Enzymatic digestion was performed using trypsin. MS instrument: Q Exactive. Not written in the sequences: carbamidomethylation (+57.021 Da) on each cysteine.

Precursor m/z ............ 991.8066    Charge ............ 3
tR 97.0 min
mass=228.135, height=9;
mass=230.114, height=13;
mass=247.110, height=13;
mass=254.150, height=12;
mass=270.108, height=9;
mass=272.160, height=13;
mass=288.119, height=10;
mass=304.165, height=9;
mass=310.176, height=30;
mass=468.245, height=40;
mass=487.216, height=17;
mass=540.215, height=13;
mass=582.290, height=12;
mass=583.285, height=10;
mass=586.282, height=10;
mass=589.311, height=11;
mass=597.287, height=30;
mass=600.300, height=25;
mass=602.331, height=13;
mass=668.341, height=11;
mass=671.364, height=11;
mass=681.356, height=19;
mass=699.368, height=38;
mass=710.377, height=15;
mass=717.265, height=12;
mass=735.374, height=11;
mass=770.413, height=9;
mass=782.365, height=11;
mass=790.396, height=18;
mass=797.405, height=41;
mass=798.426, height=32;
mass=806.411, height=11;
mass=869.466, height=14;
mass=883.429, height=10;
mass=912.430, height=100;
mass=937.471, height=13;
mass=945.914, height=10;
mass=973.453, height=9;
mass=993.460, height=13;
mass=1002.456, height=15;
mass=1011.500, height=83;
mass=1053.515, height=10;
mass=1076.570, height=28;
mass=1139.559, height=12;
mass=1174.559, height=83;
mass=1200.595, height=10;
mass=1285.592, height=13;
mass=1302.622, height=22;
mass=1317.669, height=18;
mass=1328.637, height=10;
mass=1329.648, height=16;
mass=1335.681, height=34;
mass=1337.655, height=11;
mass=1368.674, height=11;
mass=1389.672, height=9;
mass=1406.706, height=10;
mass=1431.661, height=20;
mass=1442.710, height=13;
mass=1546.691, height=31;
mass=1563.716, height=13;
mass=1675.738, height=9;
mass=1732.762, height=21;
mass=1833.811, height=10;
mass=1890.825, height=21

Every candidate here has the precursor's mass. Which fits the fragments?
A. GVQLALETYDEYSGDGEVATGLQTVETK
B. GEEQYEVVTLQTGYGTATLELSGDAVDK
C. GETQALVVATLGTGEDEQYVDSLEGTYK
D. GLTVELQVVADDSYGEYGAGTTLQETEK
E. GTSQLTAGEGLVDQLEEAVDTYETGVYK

C, namely GETQALVVATLGTGEDEQYVDSLEGTYK.

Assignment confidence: firm, 99%
Fragment annotation: 230.114 = TQ internal; 254.150 = VAT-H2O internal; 270.108 = b(3)-H2O+; 272.160 = VAT internal; 288.119 = b(3)+; 310.176 = y(2)+; 468.245 = y(4)+; 487.216 = b(5)+; 582.290 = b(6)-H2O+; 597.287 = y(5)+; 600.300 = b(6)+; 681.356 = b(7)-H2O+; 699.368 = b(7)+; 710.377 = y(6)+; 797.405 = y(7)+; 869.466 = b(9)+; 912.430 = y(8)+; 945.914 = y(17)++; 993.460 = y(18)-H2O++; 1002.456 = y(18)++; 1011.500 = y(9)+; 1174.559 = y(10)+; 1285.592 = y(11)-NH3+; 1302.622 = y(11)+; 1431.661 = y(12)+; 1546.691 = y(13)+; 1675.738 = y(14)+; 1732.762 = y(15)+; 1833.811 = y(16)+; 1890.825 = y(17)+